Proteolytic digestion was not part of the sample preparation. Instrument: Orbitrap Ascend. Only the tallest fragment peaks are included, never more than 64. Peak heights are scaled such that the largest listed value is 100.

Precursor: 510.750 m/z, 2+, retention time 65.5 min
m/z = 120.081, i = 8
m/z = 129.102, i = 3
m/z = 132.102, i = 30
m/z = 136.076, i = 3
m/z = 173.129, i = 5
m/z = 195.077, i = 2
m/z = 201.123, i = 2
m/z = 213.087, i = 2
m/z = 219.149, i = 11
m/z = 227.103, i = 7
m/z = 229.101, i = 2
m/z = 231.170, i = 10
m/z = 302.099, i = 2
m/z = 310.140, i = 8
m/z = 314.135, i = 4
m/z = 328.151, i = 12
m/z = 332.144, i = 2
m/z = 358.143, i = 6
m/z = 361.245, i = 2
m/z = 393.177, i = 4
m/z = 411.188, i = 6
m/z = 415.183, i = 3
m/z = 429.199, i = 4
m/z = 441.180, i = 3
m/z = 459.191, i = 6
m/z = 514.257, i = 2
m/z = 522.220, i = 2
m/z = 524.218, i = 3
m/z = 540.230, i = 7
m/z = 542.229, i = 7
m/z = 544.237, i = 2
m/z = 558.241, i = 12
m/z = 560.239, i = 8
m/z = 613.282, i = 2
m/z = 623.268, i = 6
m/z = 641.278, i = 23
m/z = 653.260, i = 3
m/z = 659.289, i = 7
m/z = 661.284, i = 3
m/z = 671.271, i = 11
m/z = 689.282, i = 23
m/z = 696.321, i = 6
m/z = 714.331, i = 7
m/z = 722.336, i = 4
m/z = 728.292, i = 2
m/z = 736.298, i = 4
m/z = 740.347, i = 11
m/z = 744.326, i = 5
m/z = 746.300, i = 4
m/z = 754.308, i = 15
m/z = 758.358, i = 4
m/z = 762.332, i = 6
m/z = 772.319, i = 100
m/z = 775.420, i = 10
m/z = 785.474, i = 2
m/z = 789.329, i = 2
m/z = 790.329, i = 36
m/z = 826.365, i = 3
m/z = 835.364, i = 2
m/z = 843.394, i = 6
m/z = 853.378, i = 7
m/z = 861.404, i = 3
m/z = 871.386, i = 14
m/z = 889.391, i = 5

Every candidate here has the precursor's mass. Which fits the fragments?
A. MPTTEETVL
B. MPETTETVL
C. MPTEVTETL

Candidate B. The number of matched b and y ions is 7 for A, 9 for B and 4 for C.

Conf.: 95%
Ions assigned: 132.102 y1 | 173.129 internal TV-28 | 201.123 internal TV | 227.103 internal PE | 229.101 b2 | 231.170 y2 | 310.140 internal PET-18 | 314.135 internal ETT-18 | 328.151 internal PET | 332.144 internal ETT | 358.143 b3 | 429.199 internal PETT | 441.180 b4-18 | 459.191 b4 | 542.229 b5-18 | 558.241 internal PETTE | 560.239 b5 | 659.289 internal PETTET | 661.284 a6 | 671.271 b6-18 | 689.282 b6 | 762.332 a7 | 772.319 b7-18 | 790.329 b7 | 861.404 a8 | 871.386 b8-18 | 889.391 b8